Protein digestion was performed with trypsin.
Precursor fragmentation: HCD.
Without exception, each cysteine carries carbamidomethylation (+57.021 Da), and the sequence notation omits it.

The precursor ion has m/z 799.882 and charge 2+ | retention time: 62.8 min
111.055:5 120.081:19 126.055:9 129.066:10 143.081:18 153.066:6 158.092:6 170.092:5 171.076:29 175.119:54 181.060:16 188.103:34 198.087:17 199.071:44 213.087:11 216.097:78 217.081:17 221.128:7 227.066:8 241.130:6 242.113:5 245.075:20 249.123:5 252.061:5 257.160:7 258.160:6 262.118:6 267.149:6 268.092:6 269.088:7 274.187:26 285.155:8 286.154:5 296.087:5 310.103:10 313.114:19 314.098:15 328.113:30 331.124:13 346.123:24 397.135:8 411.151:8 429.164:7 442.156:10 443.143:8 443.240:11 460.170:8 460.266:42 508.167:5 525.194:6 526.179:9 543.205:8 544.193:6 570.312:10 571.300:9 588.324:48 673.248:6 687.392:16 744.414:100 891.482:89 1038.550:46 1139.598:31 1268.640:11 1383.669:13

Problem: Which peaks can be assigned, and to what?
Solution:
| m/z | ion |
|---|---|
| 175.119 | y1 +R |
| 274.187 | y2 +V |
| 460.266 | y3 +W |
| 588.324 | y4 +Q |
| 687.392 | y5 +V |
| 744.414 | y6 +G |
| 891.482 | y7 +F |
| 1038.550 | y8 +F |
| 1139.598 | y9 +T |
| 1268.640 | y10 +E |
| 1383.669 | y11 +D |
| 216.097 | b2 +NT |
| 331.124 | b3 +D |
| 460.170 | b4 +E |
| 158.092 | y1-NH3 |
| 257.160 | y2-NH3 |
| 443.240 | y3-NH3 |
| 570.312 | y4-H2O |
| 571.300 | y4-NH3 |
| 198.087 | b2-H2O |
| 199.071 | b2-NH3 |
| 313.114 | b3-H2O |
| 314.098 | b3-NH3 |
| 442.156 | b4-H2O |
| 443.143 | b4-NH3 |
| 543.205 | b5-H2O |
| 544.193 | b5-NH3 |
| 188.103 | a2 |
| 217.081 | internal TD |
| 221.128 | internal TF-CO |
| 227.066 | internal DE-H2O |
| 245.075 | internal DE |
| 249.123 | internal TF |
| 258.160 | internal WV-CO |
| 285.155 | internal GVQ |
| 286.154 | internal WV |
| 328.113 | internal TDE-H2O |
| 346.123 | internal TDE |
| 120.081 | immonium F |

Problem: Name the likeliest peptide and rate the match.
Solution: NTDETFFGVQWVR 99%

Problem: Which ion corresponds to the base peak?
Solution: m/z 744.414, ion y6, the last 6 residues (GVQWVR), charge 1+.

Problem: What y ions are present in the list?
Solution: y1, y2, y3, y4, y5, y6, y7, y8, y9, y10 and y11.

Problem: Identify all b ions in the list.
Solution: b2, b3 and b4.

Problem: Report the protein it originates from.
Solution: CD70 antigen (CD70, P32970), residues 180 to 192.